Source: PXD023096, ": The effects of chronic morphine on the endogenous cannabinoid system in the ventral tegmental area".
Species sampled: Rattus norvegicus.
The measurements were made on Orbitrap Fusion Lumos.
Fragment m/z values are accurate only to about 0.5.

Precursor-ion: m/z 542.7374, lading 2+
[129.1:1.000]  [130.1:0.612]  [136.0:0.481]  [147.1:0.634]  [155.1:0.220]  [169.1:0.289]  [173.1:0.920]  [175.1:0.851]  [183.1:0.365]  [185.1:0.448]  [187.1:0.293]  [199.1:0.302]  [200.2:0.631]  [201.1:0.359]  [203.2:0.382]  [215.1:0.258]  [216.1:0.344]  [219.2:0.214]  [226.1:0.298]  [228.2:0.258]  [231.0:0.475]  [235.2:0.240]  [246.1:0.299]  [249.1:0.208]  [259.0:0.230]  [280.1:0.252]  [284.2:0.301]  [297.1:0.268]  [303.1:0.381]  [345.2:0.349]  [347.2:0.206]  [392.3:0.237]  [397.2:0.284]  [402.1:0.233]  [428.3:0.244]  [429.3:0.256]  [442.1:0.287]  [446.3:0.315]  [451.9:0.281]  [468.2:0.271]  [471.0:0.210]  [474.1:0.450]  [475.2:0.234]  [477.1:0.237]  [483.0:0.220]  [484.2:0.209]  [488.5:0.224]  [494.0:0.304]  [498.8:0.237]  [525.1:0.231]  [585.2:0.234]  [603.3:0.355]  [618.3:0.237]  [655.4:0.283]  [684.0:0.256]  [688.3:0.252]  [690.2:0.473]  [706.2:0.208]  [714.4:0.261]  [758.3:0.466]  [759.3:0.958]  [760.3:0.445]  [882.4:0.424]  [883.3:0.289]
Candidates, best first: {"NLS[Phospho]SEEVAR": "probable"}
Monoisotopic mass: 1083.4598 Da | Error: +0.4 ppm | Explained intensity: 26% | Bond coverage: 7 of 8 | Organism: Rattus norvegicus
Peak assignments: y1 175.1 | y2 246.1 | y3 345.2 | y4 474.1 | y5 603.3 | y6 690.2 | y7 2+ 429.3 | y7-H3PO4 759.3 | b3-H3PO4 297.1 | a2 200.2 | b2 or y2-H2O 228.2 | precursor-H3PO4 2+ 494.0 | y7-H3PO4 isotope 760.3